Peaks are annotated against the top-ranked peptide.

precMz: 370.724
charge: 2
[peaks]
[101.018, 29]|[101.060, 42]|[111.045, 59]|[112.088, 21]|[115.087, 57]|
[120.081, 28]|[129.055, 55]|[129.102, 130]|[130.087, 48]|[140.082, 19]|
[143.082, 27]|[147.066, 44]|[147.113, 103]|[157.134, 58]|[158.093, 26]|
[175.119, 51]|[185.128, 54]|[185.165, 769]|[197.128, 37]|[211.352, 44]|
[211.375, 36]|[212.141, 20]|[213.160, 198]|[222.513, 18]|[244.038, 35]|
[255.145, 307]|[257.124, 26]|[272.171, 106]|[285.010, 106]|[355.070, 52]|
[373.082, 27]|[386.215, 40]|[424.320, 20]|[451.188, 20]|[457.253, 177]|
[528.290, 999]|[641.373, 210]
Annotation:
175.119 y1+
272.171 y2+
386.215 y3+
457.253 y4+
528.290 y5+
641.373 y6+
213.160 b2+
158.093 y1-NH3+
255.145 y2-NH3+
185.165 a2+
115.087 internal AA-CO
143.082 internal AA
157.134 internal LA-CO
185.128 internal LA
257.124 internal AAN
112.088 imm R-NH3
Best candidate: VLAANPR
Reliability: very high, 99%
Calculated monoisotopic mass: 739.4341 Da | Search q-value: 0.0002 | Taxon: Cupriavidus necator | Neutral mass: 739.433 Da | Order not shown by the fragments: none

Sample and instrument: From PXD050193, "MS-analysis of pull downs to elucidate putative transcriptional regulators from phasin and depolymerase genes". In terms of species, the sample is from Cupriavidus necator H16. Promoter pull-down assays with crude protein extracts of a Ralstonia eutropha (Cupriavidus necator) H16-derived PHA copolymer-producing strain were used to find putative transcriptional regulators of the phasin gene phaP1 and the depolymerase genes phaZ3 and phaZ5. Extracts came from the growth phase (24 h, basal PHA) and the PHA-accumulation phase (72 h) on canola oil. Experimental condition: strain: Re2058/pCB113 (derived from H16); material: promoter pull-down eluate from crude protein extract; medium: mineral salts medium with canola oil and urea; treatment: promoter DNA pull-down. Digestion of the proteins employed trypsin. Recorded on Q Exactive HF. Processing: isotope clusters collapsed and converted to charge 1; other peaks left as measured.